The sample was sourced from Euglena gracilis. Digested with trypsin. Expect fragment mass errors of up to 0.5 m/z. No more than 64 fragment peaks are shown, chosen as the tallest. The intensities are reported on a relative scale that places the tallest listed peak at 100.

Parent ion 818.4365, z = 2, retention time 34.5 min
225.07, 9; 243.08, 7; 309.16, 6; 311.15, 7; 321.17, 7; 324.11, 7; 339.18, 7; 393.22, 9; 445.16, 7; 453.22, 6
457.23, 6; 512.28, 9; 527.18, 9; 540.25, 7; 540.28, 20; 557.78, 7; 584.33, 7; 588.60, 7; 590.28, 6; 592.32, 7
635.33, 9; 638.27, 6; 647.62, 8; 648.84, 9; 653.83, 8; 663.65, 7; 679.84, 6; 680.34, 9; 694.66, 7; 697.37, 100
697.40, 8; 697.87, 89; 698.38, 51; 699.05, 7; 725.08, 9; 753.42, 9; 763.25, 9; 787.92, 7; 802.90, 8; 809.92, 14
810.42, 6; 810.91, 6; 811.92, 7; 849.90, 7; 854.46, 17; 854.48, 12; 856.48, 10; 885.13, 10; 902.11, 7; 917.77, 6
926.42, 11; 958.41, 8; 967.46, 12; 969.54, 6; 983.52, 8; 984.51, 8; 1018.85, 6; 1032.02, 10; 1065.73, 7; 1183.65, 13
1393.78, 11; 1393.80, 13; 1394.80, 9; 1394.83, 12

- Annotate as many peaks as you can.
    225.07 b2-H2O
  243.08 b2
  453.22 b4
  512.28 a5
  540.28 b5
  592.32 y10 2+
  635.33 b6-H2O or y5-NH3
  648.84 y11 2+
  697.37 y12 2+
  753.42 y6
  854.46 y7
  967.46 b9-NH3
  983.52 y8
  984.51 b9
  1183.65 y10
  1393.80 y12
  1394.80 y12 iso1

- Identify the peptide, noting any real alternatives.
  - NQPLSLETTINLHR - almost certain, 99%

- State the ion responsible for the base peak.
  The peak at m/z 697.37 is the ion y12 2+, which here means the last 12 residues (PLSLETTINLHR), charge 2+.